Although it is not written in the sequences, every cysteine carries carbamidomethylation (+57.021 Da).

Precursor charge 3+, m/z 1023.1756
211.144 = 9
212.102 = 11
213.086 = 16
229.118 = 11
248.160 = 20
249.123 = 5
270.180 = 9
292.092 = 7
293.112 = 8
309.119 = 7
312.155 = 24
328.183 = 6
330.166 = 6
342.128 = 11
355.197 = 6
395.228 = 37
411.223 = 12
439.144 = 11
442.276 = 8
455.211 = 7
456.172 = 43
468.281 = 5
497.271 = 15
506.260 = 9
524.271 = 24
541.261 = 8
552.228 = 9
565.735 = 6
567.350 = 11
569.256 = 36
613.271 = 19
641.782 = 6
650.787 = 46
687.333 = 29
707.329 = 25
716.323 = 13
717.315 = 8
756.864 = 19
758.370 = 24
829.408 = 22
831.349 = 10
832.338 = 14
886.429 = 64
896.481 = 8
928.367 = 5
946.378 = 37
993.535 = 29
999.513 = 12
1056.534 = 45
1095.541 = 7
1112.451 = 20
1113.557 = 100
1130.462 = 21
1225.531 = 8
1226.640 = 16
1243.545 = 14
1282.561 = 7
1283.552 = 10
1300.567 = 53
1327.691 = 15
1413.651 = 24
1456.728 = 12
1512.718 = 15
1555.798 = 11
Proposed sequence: NPDEIFDDPSIGIVVETIGGIGAAYEFTK - 98%
Molecular formula: C139H211N31O47
Explained intensity: 80%
Bond coverage: 24 of 28
From protein: Homoserine dehydrogenase (Cthe_1376, A3DF79)
Taxon: Acetivibrio thermocellus
Labelled peaks: b2 = 212.102 | internal PD = 213.086 | internal VE = 229.118 | y2 = 248.160 | internal FT = 249.123 | internal GIV = 270.180 | internal YE = 293.112 | b3-H2O = 309.119 | internal VET-H2O = 312.155 | internal VVE = 328.183 | internal VET = 330.166 | internal PDE = 342.128 | internal PSIG = 355.197 | y3 = 395.228 | b4-NH3 = 439.144 | internal PDEI = 455.211 | b4 = 456.172 | internal PSIGI = 468.281 | y4-H2O = 506.260 | y4 = 524.271 | a5 = 541.261 | b5-NH3 = 552.228 | internal PSIGIV = 567.350 | b5 = 569.256 | y5 = 687.333 | b6 = 716.323 | y6 = 758.370 | y7 = 829.408 | b7 = 831.349 | y8 = 886.429 | b8-H2O = 928.367 | b8 = 946.378 | y9 = 999.513 | y10 = 1056.534 | y11-H2O = 1095.541 | b10-H2O = 1112.451 | y11 = 1113.557 | b10 = 1130.462 | b11-H2O = 1225.531 | y12 = 1226.640 | b11 = 1243.545 | b12-H2O = 1282.561 | b12-NH3 = 1283.552 | b12 = 1300.567 | y13 = 1327.691 | b13 = 1413.651 | y14 = 1456.728 | b14 = 1512.718 | y15 = 1555.798

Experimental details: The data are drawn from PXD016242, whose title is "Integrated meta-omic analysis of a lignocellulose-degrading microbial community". Recorded for this sample: organism: SEM1b microbial consortium (Ruminiclostridium thermocellum, Coprothermobacter proteolyticus, Methanothermobacter thermautotrophicus and others); material: cells from culture; medium: spruce cellulose medium; time: 18 h. Digestion was done with trypsin. Spectra were recorded on Q Exactive using HCD fragmentation.